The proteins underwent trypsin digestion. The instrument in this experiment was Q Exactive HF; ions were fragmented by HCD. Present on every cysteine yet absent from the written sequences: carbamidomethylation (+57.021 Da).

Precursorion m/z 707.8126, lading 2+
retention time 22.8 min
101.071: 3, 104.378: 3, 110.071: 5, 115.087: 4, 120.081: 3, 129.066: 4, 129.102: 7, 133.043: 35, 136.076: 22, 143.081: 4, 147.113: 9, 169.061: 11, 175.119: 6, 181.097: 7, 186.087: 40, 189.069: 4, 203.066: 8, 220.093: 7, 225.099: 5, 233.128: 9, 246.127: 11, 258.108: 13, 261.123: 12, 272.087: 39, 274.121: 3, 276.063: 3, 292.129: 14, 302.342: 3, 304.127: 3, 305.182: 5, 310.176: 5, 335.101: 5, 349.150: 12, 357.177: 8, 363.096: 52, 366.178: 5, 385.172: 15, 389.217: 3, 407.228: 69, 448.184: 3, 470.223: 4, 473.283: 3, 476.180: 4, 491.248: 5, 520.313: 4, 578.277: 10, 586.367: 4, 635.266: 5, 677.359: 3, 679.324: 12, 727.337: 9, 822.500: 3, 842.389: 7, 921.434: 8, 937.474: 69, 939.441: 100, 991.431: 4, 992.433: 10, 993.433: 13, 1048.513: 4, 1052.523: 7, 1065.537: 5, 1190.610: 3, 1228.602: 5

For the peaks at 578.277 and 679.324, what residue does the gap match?
The residue matching the gap of 101.047 is threonine (T), residue mass 101.048.

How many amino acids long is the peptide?
Peptide length = 13 residues.

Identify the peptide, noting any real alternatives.
SDCLPYTSGETGK (near certain)

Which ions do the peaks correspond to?
ion	m/z
y1-H2O+	129.102
Imm-C(cam)	133.043
Imm-Y	136.076
y1+	147.113
b2+	203.066
y3+	305.182
a3+	335.101
b3+	363.096
a4+	448.184
y9++	470.223
b4+	476.180
y5+	491.248
y6+	578.277
internal PYTSGE	635.266
y7+	679.324
y8+	842.389
y9-H2O+	921.434
y9+	939.441
y10+	1052.523